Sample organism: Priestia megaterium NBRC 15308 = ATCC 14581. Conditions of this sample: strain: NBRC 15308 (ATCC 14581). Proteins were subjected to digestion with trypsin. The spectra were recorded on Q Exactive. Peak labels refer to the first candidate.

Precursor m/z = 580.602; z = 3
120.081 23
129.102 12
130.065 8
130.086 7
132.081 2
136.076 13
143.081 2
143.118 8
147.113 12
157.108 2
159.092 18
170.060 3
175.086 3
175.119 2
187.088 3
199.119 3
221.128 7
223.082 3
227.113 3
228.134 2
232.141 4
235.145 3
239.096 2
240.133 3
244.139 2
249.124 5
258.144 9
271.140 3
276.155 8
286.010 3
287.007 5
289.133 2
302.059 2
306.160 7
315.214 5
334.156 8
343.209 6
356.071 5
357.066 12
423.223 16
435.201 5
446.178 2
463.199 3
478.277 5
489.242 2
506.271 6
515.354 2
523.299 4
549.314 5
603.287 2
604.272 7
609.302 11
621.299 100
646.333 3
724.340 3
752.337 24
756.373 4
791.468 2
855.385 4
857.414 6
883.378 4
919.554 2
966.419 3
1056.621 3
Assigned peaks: y1+ +K = 147.113 | y2+ +E = 276.155 | y3+ +F = 423.223 | y4+ +W = 609.302 | y5+ +F = 756.373 | y6+ +T = 857.414 | b2+ +RS = 244.139 | b3+ +V = 343.209 | b4+ +Y = 506.271 | b5+ +D = 621.299 | b6+ +M = 752.337 | b7+ +M = 883.378 | y1-H2O+ = 129.102 | y1-NH3+ = 130.086 | y2-H2O+ = 258.144 | b2-NH3+ = 227.113 | b4-NH3+ = 489.242 | b5-H2O+ = 603.287 | b5-NH3+ = 604.272 | b8-H2O+ = 966.419 | a3+ = 315.214 | a4+ = 478.277 | a6+ = 724.340 | a7+ = 855.385 | int TF-CO = 221.128 | int TF = 249.124 | int FW-CO = 306.160 | int FW = 334.156 | int TFW = 435.201 | int WFE = 463.199 | imm. F = 120.081 | imm. Y = 136.076 | imm. W = 159.092
Candidate: RSVYDMMTFWFEK
Estimated probability: 0.99
Could also be: none found
Modifications: none; Molecular formula: C81H114N18O21S2; Calculated monoisotopic mass: 1738.7847 Da; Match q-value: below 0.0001; Source protein: Alpha,alpha-phosphotrehalase (treC, A0A0B6ACR6); Position in protein: 180-192; Observed mass: 1738.784 Da; Order not shown by the fragments: R1-S2